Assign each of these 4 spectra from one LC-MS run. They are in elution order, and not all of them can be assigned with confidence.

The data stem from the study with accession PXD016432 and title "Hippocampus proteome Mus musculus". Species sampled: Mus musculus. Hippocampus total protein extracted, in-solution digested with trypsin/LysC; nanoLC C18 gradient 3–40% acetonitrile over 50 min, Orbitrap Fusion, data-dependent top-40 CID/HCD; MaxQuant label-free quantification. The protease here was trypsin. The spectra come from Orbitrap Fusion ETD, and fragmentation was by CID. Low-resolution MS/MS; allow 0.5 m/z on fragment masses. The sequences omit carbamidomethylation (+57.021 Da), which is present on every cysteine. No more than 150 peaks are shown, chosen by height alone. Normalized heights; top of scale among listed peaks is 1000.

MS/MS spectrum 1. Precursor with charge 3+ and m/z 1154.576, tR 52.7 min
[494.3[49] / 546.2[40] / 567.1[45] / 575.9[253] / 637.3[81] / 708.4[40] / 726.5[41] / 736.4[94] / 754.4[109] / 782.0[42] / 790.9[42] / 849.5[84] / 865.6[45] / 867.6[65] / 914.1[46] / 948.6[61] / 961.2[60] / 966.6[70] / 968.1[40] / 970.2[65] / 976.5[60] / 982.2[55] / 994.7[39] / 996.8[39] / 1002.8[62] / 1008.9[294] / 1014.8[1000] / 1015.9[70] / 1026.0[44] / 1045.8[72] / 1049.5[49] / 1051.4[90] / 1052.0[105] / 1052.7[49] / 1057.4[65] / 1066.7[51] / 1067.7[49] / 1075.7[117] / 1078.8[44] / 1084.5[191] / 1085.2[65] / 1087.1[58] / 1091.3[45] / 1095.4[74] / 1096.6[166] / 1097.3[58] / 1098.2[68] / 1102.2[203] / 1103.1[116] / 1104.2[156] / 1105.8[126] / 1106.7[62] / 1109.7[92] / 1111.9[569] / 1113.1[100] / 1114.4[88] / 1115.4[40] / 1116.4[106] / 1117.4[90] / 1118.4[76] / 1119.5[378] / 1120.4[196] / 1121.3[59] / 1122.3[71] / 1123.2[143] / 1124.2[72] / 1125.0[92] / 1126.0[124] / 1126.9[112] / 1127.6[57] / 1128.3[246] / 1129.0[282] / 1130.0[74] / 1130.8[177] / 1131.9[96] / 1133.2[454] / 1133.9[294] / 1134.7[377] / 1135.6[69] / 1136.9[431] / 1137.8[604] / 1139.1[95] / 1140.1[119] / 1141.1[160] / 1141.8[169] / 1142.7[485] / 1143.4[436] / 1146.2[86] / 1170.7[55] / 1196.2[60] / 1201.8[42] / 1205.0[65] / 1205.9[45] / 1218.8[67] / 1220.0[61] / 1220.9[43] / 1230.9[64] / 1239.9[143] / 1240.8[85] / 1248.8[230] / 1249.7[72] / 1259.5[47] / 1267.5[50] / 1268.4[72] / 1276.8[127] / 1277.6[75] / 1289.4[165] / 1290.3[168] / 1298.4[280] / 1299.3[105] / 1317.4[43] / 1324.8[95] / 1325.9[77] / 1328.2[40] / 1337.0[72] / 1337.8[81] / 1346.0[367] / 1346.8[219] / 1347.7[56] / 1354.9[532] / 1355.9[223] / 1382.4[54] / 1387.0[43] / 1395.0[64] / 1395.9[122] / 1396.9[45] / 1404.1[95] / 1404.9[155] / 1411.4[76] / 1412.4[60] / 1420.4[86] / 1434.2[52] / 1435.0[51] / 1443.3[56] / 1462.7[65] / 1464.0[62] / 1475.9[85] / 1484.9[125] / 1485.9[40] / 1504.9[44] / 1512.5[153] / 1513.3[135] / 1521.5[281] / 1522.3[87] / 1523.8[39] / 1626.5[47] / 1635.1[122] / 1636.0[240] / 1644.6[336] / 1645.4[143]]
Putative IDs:
1) EYQPHVIVSTTGPNPFNTLTDRELEEYRR	99%
Modified residues: none
Calculated mass: 3460.7011 Da
Cleavages seen: 13 of 28
Source protein: Alpha-adducin (Add1, Q9QYC0)
Protein positions: 549-577
Organism: Mus musculus
Measured neutral mass: 3460.706 Da
Residues the ladder does not order: Y2-Q3, P4-H5, S9-T11, P13-N14, P15-D21, R22-E25, Y27-R28
Annotated peaks: 494.3 [y3], 575.9 [y8++], 637.3 [b5-H2O], 736.4 [b6-H2O or y18+++], 754.4 [b6], 849.5 [b7-H2O], 867.6 [b7], 966.6 [b8], 1014.8 [y26+++], 1075.7 [y17++], 1104.2 [y18++], 1111.9 [y28+++], 1248.8 [y21++], 1298.4 [y22++], 1354.9 [y23++], 1404.1 [y24++], 1420.4 [b25++], 1475.9 [b26-H2O++], 1484.9 [b26++], 1521.5 [y26++], 1523.8 [b14], 1644.6 [b28++]

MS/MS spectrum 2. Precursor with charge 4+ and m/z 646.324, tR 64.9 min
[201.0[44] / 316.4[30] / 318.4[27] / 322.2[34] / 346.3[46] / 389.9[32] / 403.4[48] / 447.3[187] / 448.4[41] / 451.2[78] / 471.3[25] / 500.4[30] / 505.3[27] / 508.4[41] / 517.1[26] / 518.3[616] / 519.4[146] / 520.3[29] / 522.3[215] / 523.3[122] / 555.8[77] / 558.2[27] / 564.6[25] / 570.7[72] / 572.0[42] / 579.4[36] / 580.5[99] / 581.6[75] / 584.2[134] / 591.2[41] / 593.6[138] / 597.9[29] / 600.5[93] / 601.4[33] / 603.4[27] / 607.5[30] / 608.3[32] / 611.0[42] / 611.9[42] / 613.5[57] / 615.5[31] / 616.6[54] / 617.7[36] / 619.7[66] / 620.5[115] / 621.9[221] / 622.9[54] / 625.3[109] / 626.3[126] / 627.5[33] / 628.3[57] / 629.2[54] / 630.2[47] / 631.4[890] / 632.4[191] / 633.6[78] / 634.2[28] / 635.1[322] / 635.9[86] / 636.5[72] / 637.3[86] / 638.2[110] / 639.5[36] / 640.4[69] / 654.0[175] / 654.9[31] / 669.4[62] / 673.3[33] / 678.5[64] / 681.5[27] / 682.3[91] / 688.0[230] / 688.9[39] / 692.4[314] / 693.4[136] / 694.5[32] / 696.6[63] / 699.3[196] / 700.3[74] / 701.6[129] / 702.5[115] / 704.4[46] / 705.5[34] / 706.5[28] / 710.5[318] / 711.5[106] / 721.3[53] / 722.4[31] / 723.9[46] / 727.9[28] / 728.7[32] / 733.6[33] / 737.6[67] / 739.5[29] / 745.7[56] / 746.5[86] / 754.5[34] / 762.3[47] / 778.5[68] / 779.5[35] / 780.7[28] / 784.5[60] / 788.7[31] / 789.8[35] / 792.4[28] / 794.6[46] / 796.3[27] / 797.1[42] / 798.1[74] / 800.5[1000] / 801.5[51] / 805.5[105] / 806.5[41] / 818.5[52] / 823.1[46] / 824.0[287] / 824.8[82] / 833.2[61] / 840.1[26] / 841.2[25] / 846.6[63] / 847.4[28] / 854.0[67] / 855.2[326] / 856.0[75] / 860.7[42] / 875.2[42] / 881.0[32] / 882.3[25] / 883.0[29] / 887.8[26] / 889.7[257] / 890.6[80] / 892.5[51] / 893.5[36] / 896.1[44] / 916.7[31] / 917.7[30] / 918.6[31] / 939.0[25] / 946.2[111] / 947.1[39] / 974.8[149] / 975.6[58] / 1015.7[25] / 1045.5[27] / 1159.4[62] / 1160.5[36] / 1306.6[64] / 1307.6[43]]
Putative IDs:
1) EVAFWTSLRAMEVGEATKGDTQR	45%
Measured neutral mass: 2581.267 Da
Annotated peaks: 447.3 [b4], 448.4 [b4 isotope], 704.4 [y6], 805.5 [y7], 806.5 [y7 isotope], 889.7 [b16++]

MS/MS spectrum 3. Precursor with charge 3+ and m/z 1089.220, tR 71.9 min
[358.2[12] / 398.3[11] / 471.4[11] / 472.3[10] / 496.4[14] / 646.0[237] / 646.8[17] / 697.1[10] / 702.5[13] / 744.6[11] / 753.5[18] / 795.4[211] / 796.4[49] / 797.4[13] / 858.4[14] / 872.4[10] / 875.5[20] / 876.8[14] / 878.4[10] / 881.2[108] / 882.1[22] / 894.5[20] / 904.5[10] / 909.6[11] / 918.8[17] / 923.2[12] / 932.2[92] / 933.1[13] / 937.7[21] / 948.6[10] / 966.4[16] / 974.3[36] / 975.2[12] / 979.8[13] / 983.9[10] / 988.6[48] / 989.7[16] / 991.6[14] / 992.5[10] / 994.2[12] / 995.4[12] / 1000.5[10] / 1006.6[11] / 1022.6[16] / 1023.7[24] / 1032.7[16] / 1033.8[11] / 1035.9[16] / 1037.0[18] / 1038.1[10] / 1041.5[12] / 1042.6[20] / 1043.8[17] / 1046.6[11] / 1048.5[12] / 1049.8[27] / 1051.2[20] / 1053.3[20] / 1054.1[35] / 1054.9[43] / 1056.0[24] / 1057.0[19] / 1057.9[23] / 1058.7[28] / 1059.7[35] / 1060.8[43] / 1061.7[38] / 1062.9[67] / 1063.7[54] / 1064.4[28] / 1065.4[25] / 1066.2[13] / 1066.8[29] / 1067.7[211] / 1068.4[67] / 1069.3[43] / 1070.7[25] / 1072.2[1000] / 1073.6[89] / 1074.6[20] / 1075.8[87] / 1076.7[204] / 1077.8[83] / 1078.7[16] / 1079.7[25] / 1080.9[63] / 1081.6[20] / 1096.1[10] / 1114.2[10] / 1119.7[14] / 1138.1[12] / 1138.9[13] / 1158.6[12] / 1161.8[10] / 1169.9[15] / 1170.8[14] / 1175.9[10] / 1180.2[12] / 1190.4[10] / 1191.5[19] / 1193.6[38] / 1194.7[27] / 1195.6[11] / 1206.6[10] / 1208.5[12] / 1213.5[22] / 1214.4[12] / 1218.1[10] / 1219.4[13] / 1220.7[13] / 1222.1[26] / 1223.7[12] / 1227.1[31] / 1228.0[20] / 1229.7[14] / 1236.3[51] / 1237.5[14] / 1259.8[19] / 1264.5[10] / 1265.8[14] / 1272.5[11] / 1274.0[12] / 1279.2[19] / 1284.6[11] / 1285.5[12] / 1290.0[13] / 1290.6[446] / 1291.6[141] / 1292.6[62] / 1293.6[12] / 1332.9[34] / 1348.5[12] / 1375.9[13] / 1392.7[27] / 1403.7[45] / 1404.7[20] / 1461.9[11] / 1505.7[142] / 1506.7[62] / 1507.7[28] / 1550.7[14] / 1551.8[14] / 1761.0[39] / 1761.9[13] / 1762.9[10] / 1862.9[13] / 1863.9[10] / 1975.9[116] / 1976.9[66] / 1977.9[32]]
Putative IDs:
1) AEDASKFELCQLLPLFLPPTTVPPECHR	90%
Modified residues: only the fixed ones
Calculated mass: 3264.6311 Da
Cleavages seen: 8 of 27
Source protein: Neurochondrin (Ncdn, Q9Z0E0)
Protein positions: 232-259
Organism: Mus musculus
Measured neutral mass: 3264.638 Da
Residues the ladder does not order: A1-K6, F7-C10, Q11-L12, P14-F16, P19-V22, P23-R28
Annotated peaks: 646.0 [y11++], 795.4 [y6], 796.4 [y6 isotope], 881.2 [y15++], 932.2 [b16++], 937.7 [y16++], 988.6 [b17++], 1057.9 [y18++], 1076.7 [b19-H2O++], 1193.6 [y10], 1236.3 [b22++], 1290.6 [y11], 1291.6 [y11 isotope], 1332.9 [y22++], 1392.7 [b12], 1403.7 [y12], 1404.7 [y12 isotope], 1505.7 [b13], 1506.7 [b13 isotope], 1761.0 [y15], 1761.9 [y15 isotope], 1975.9 [b17], 1976.9 [b17 isotope]

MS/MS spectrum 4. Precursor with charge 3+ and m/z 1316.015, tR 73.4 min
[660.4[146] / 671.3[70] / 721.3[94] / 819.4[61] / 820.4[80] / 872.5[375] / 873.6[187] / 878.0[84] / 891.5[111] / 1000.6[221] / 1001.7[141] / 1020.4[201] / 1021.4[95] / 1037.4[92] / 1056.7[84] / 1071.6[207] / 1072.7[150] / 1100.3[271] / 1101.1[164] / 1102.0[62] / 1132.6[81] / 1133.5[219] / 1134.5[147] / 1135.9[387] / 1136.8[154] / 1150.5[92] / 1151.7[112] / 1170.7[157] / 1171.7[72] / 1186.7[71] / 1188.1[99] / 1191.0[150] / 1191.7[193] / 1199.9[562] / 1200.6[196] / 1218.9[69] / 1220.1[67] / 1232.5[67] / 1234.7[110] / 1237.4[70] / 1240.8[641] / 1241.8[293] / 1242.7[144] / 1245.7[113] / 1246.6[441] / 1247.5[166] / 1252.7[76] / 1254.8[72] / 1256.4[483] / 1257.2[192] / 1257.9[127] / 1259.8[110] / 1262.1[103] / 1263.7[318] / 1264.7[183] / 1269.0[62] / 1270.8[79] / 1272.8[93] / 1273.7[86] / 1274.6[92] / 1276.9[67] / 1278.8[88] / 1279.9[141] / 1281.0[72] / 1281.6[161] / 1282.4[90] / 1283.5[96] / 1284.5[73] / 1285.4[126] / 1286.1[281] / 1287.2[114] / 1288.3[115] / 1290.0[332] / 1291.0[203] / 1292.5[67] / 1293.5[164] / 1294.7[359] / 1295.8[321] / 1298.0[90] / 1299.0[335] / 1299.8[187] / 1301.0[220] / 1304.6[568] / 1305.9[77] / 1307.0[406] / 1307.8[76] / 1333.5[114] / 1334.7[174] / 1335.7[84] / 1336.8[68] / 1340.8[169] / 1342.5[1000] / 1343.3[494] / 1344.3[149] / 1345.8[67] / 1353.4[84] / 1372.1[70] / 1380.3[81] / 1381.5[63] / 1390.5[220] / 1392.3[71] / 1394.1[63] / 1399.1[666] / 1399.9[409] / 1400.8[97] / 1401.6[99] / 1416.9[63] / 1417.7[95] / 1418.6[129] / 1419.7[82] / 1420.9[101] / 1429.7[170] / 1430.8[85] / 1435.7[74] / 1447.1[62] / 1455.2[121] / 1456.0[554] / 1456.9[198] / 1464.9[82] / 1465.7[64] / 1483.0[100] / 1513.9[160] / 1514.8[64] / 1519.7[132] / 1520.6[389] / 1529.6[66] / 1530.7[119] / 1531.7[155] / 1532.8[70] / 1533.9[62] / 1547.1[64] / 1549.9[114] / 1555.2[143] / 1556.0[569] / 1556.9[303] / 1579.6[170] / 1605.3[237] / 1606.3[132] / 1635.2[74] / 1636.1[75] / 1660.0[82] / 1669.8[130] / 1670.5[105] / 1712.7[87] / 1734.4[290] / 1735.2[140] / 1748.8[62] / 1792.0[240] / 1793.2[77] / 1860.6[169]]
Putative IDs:
1) QVHDEEVAELLATLQASSQAAAEVDVAVAKPDLTSALR	99%
Modified residues: none
Calculated mass: 3945.0331 Da
Cleavages seen: 19 of 37
Source protein: Alpha-internexin (Ina, P46660)
Protein positions: 229-266
Organism: Mus musculus
Measured neutral mass: 3945.023 Da
Residues the ladder does not order: Q1-E5, V7-E9, S18-V24, P31-D32, L33-R38
Annotated peaks: 660.4 [y6], 721.3 [b6-NH3], 819.4 [b7-H2O], 820.4 [b7-NH3], 872.5 [y8], 873.6 [y8 isotope], 1000.6 [y9], 1001.7 [y9 isotope], 1020.4 [b9-NH3], 1021.4 [b9-NH3 isotope], 1037.4 [b9], 1056.7 [y21++], 1071.6 [y10], 1072.7 [y10 isotope], 1100.3 [y22++], 1133.5 [b10-NH3], 1134.5 [b10-NH3 isotope], 1135.9 [y23++], 1150.5 [b10], 1170.7 [y11], 1171.7 [y11 isotope], 1199.9 [y24++], 1245.7 [b11-H2O], 1246.6 [b24++ or b11-NH3], 1256.4 [y25++], 1263.7 [b11], 1264.7 [b11 isotope], 1294.7 [b25-H2O++], 1307.0 [y26++], 1334.7 [b12], 1335.7 [b12 isotope], 1340.8 [y13], 1342.5 [y27++], 1353.4 [b26++], 1399.1 [y28++], 1435.7 [b13], 1456.0 [y14], 1456.9 [y14 isotope], 1605.3 [y32++], 1669.8 [y33++]